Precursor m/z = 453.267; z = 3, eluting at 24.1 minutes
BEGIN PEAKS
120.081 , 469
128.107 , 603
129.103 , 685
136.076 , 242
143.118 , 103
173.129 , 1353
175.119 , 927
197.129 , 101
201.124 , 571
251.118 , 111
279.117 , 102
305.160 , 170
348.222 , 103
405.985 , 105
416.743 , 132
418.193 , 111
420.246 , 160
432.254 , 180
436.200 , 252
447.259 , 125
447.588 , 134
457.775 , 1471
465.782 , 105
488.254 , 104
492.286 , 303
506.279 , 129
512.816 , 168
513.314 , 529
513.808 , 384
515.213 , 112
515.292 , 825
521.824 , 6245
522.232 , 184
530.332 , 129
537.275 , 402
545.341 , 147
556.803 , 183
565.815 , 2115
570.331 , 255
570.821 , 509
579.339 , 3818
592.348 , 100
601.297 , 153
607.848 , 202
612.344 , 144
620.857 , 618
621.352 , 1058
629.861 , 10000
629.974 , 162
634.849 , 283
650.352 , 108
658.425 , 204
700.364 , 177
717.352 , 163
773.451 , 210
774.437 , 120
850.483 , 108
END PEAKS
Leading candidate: VTDLRDLIREK (99%)
PTMs: none
Calculated mass: 1356.7725 Da
Intensity explained: 70%
Bonds covered: 7 of 10
Measured neutral mass: 1356.779 Da
Stretches of unproven order: L4-R5, R9-K11
Fragment matches:
BEGIN PEAKS
120.081 , 469 (?)
128.107 , 603 (?)
129.103 , 685 (y1-H2O)
136.076 , 242 (?)
143.118 , 103 (?)
173.129 , 1353 (a2)
175.119 , 927 (?)
197.129 , 101 (?)
201.124 , 571 (b2)
251.118 , 111 (?)
279.117 , 102 (?)
305.160 , 170 (?)
348.222 , 103 (?)
405.985 , 105 (?)
416.743 , 132 (?)
418.193 , 111 (?)
420.246 , 160 (y10+++)
432.254 , 180 (y3)
436.200 , 252 (?)
447.259 , 125 (p-H2O+++)
447.588 , 134 (p-NH3+++)
457.775 , 1471 (?)
465.782 , 105 (?)
488.254 , 104 (?)
492.286 , 303 (?)
506.279 , 129 (?)
512.816 , 168 (y8-H2O++)
513.314 , 529 (y8-NH3++)
513.808 , 384 (?)
515.213 , 112 (?)
515.292 , 825 (?)
521.824 , 6245 (y8++)
522.232 , 184 (?)
530.332 , 129 (?)
537.275 , 402 (?)
545.341 , 147 (y4)
556.803 , 183 (?)
565.815 , 2115 (?)
570.331 , 255 (y9-H2O++)
570.821 , 509 (y9-NH3++)
579.339 , 3818 (y9++)
592.348 , 100 (?)
601.297 , 153 (?)
607.848 , 202 (?)
612.344 , 144 (?)
620.857 , 618 (y10-H2O++)
621.352 , 1058 (y10-NH3++)
629.861 , 10000 (y10++)
629.974 , 162 (?)
634.849 , 283 (?)
650.352 , 108 (?)
658.425 , 204 (y5)
700.364 , 177 (b6)
717.352 , 163 (?)
773.451 , 210 (y6)
774.437 , 120 (?)
850.483 , 108 (?)
END PEAKS

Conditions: The sample analysed here came from Desulfofundulus sp. TPOSR. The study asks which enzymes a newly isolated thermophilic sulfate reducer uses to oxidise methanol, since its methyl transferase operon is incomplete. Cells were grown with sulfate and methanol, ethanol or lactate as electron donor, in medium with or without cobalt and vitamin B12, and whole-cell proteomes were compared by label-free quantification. Experimental condition: strain: TPOSR (DSM 110707); genome: GCF_011393055.1; material: cells; treatment: lactate (20 mM) as electron donor; time: mid-exponential phase. Peptides were generated by digestion with trypsin. The instrument was Orbitrap Exploris 480, and the fragmentation method was HCD.